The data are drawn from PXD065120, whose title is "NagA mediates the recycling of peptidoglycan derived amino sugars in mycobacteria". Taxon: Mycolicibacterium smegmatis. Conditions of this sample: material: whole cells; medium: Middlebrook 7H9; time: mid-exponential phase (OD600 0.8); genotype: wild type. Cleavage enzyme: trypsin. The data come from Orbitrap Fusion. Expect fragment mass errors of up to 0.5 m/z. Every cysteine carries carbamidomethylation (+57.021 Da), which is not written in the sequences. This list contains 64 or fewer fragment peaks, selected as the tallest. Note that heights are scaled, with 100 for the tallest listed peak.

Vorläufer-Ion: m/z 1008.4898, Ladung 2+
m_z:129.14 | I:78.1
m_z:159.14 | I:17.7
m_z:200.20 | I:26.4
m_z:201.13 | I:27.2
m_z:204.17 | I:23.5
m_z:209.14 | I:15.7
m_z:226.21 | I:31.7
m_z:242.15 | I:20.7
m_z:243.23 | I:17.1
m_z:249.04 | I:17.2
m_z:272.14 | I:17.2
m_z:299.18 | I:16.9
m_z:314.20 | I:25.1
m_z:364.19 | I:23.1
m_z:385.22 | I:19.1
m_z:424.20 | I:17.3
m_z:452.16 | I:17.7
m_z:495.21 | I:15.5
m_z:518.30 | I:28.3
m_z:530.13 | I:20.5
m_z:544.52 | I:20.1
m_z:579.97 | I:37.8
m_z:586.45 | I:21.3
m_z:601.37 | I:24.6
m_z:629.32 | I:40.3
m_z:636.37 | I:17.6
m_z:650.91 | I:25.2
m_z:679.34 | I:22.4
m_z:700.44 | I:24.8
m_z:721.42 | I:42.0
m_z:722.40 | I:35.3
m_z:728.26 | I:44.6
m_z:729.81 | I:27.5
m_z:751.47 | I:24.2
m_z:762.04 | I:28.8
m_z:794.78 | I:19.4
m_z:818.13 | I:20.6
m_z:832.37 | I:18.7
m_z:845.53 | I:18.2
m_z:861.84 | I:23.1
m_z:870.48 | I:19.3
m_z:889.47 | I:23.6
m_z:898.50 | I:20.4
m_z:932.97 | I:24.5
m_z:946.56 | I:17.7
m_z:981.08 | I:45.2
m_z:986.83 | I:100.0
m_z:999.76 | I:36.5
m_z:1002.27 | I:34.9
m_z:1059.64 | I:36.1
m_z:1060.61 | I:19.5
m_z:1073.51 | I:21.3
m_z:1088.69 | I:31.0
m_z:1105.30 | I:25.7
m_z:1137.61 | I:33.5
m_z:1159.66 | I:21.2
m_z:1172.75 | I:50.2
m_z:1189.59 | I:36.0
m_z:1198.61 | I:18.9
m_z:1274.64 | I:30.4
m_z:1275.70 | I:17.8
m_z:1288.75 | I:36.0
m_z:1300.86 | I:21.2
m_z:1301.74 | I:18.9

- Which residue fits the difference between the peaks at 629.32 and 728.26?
  Here the gap is 98.94, a match for valine (V) with its residue mass of 99.07.

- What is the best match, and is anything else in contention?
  {"FEGTGHVVATQANWWQGK": "confident, 99%"}

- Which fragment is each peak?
  y2 +GK at 204.17, y4 +WQ at 518.30, y7 +ANW at 889.47, y10 +ATQ at 1189.59, y11 +V at 1288.75, b6 at 629.32, b7 +V at 728.26, b9 +VA at 898.50, b12 +TQA at 1198.61, y1-H2O at 129.14, y3-H2O at 314.20, a6 at 601.37, a7 at 700.44, y16++ or a9 at 870.48, prec-H2O++ at 999.76, imm W at 159.14

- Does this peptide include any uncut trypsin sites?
  No missed sites.

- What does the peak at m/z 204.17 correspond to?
  It is y2 at m/z 204.17: the last 2 residues (GK), charge 1+.